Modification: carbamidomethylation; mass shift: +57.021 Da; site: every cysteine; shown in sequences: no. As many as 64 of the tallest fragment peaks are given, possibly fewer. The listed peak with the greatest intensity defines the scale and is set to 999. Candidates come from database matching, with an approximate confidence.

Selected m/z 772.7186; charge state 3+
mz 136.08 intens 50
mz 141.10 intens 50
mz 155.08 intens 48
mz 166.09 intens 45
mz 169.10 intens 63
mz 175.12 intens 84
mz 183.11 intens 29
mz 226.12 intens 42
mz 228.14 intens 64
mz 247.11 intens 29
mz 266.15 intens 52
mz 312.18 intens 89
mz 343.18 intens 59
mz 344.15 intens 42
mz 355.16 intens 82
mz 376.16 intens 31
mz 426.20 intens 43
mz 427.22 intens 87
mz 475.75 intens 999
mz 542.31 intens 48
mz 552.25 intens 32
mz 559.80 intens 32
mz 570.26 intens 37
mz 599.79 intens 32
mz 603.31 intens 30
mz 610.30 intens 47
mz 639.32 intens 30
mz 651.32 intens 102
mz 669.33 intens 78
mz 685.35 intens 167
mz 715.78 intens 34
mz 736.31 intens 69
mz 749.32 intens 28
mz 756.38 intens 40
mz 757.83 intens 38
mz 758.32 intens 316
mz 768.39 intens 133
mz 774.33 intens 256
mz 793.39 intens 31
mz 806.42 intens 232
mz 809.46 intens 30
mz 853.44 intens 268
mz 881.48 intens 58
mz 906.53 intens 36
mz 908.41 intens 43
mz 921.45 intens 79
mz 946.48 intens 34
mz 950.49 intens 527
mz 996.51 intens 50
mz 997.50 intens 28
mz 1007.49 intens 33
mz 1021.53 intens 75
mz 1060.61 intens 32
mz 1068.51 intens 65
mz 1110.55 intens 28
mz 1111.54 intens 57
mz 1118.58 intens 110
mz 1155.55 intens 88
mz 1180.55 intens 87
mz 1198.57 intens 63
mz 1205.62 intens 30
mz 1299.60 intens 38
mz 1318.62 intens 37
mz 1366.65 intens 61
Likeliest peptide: PGAEAGSVVLDDSPAPPAPFEHR - very high, 99%
Molecular formula: C102H154N28O34; Share of listed intensity explained: 66%; Backbone bonds with an ion: 18 of 22; Protein match: Myosin light chain kinase 3 (MYLK3, Q32MK0)
Interpreted peaks:
m/z 141.10: internal PA-CO
m/z 155.08: b2
m/z 169.10: internal PA
m/z 175.12: y1
m/z 226.12: b3
m/z 266.15: internal PAP
m/z 312.18: y2
m/z 343.18: y5²⁺
m/z 344.15: internal LDD
m/z 355.16: b4
m/z 426.20: b5
m/z 427.22: y7²⁺
m/z 475.75: y8²⁺
m/z 552.25: b7-H2O
m/z 559.80: y10²⁺
m/z 570.26: b7
m/z 603.31: y11²⁺
m/z 639.32: internal PPAPFE
m/z 651.32: b8-H2O
m/z 669.33: b8
m/z 685.35: y5
m/z 756.38: y6
m/z 768.39: b9
m/z 853.44: y7
m/z 881.48: b10
m/z 950.49: y8
m/z 996.51: b11
m/z 1021.53: y9
m/z 1111.54: b12
m/z 1118.58: y10
m/z 1180.55: b13-H2O
m/z 1198.57: b13
m/z 1205.62: y11
m/z 1366.65: b15

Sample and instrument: Sample organism: Homo sapiens. Fragmentation by HCD.